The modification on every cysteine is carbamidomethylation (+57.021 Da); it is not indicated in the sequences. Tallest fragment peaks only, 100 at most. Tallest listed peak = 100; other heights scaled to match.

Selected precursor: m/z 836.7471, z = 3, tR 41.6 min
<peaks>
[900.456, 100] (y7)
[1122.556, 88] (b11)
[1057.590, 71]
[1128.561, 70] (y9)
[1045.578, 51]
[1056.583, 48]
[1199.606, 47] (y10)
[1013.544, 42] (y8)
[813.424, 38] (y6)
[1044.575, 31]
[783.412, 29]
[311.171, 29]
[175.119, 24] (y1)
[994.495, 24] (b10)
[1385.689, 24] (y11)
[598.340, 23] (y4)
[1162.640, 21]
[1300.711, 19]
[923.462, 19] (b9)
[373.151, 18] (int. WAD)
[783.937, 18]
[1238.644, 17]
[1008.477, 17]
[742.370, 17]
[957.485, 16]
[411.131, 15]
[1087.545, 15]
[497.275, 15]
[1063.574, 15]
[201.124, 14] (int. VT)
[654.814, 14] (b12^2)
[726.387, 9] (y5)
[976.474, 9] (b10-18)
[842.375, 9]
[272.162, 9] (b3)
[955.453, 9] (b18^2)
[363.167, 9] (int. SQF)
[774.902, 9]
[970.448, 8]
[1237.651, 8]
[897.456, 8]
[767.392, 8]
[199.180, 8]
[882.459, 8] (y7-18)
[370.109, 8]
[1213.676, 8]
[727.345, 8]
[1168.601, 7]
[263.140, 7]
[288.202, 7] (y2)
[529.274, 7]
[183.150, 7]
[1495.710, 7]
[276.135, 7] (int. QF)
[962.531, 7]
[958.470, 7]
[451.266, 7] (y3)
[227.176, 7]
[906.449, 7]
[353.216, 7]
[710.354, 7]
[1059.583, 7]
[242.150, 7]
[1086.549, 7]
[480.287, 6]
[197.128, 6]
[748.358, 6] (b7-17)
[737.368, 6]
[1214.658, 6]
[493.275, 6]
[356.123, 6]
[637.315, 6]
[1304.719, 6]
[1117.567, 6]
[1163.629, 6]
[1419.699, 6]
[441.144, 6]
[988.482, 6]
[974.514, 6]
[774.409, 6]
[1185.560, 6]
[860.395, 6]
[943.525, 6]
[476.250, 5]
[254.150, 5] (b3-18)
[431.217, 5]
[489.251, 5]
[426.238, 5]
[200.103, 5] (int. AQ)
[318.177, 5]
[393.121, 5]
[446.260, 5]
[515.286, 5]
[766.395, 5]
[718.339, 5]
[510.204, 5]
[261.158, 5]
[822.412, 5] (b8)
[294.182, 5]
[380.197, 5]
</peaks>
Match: AVTLHDQGTAQWADLSSQFYLR as its M+1 isotope
Chance of being right: 0.90
Could also be: n/a
Modifications: none
Molecular formula: C112H167N31O35
Calculated monoisotopic mass: 2506.2241 Da
Share of listed intensity explained: 44%
Cleavages seen: 15 of 21
Protein's organism: Homo sapiens

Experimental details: The sample was prepared from Homo sapiens. Sample conditions: run type: fraction series; strain: MHCC97H; material: cells; health: hepatocellular carcinoma; method: Q Exactive, data-dependent LC-MS/MS; fraction: fraction 13. Fragmentation: HCD.